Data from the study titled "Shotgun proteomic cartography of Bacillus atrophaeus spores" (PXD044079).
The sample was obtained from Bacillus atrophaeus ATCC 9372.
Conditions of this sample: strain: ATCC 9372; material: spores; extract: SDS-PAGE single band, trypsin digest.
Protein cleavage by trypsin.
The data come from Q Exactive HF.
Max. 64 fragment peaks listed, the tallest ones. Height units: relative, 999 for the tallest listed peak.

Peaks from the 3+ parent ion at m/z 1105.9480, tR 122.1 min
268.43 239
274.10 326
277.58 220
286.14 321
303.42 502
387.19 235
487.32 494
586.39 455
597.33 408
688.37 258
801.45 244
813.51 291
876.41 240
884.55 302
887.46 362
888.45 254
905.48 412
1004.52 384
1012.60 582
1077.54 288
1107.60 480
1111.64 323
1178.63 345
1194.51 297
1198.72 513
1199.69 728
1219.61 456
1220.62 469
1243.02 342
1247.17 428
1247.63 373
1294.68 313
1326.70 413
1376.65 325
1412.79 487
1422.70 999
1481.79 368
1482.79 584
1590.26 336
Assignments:
| m/z | ion |
|---|---|
| 487.32 | y4 |
| 586.39 | y5 |
| 813.51 | y7 |
| 884.55 | y8 |
| 1012.60 | y9 |
| 1198.72 | y11 |
| 1412.79 | y13 |
| 1107.60 | b10 |
| 1178.63 | b11 |
| 1422.70 | b13 |
| 286.14 | internal-VAD |
Best candidate: ALSLHPEFIVADEPISALDVSVQAQVVNLLK
Estimated probability: 0.90
Chemical formula: C151H247N37O46; Monoisotopic mass: 3314.8126 Da; Mass error: +2.9 ppm; Intensity explained: 34%; Cleavages seen: 10 of 30; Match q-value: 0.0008; Protein: Cell wall oligopeptide ABC transporter (ATP binding protein) (BATR1942_04185, A0ABN3ZC44); Taxon: Bacillus atrophaeus; Neutral mass: 3314.822 Da; Order not shown by the fragments: A1-V10, D12-E13, P14-L18, D19-V20, S21-V22, Q25-V26, N28-K31